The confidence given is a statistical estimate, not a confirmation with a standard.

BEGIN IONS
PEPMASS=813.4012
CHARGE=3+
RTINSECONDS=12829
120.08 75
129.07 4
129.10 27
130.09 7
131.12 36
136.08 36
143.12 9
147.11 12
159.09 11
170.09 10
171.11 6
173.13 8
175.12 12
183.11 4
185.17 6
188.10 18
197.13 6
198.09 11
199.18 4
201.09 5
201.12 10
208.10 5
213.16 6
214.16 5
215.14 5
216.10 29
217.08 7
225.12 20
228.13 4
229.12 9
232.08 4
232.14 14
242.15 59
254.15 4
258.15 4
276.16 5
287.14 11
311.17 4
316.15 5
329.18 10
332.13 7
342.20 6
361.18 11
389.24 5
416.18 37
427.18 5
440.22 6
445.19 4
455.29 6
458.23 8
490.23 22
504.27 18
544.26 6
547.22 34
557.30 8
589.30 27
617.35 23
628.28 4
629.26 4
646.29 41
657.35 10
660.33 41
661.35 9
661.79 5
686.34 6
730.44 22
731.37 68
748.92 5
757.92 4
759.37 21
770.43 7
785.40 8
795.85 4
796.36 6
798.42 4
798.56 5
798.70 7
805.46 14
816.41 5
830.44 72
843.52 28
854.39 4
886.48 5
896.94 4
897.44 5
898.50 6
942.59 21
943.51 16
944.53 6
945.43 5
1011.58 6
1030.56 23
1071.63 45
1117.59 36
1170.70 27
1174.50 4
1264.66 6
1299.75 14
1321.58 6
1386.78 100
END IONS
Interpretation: (cam)-SAAEMVLADDNFSSIVAAVEEGR, likely
Ion assignments: 120.08 (immonium F), 830.44 (y8), 731.37 (y7), 242.15 (int(VAA)), 660.33 (y6), 646.29 (b6), 416.18 (b4), 1117.59 (y11), 547.22 (b5), 216.10 (b2), 589.30 (y5), 1030.56 (y10), 490.23 (y4), 759.37 (b7), 188.10 (a2), 943.51 (y9), 232.14 (y2), 175.12 (y1), 198.09 (b2-H2O), 361.18 (y3), 287.14 (b3), 201.12 (int(SI)), 143.12 (int(VA-CO)), 229.12 (int(VE)), 173.13 (int(SI-CO)), 332.13 (int(AEM)), 171.11 (int(VA)), 1321.58 (b12), 185.17 (int(VL-CO)), 1264.66 (y12), 213.16 (int(VL)), 201.09 (int(AE)), 897.44 (y17++ 13C), 945.43 (b9), 1174.50 (b11), 628.28 (b6-H2O), 896.94 (y17++), 183.11 (int(SI-H2O))

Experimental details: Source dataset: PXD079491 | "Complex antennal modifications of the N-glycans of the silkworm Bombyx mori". The sample derives from Bombyx mori. The study characterises the N-glycome and N-glycoproteome of the silkworm Bombyx mori larvae and pupae, including virus-susceptible and virus-resistant strains, and finds glucuronylated and phosphorylcholine-modified glycans. The deposited run is a HILIC-enriched tryptic glycopeptide sample used to identify which proteins carry these glycans. Recorded for this sample: extract: HILIC glycopeptide enrichment, trypsin in-solution digest. The proteins had been digested by trypsin. How were the spectra acquired? On Q Exactive HF, using HCD.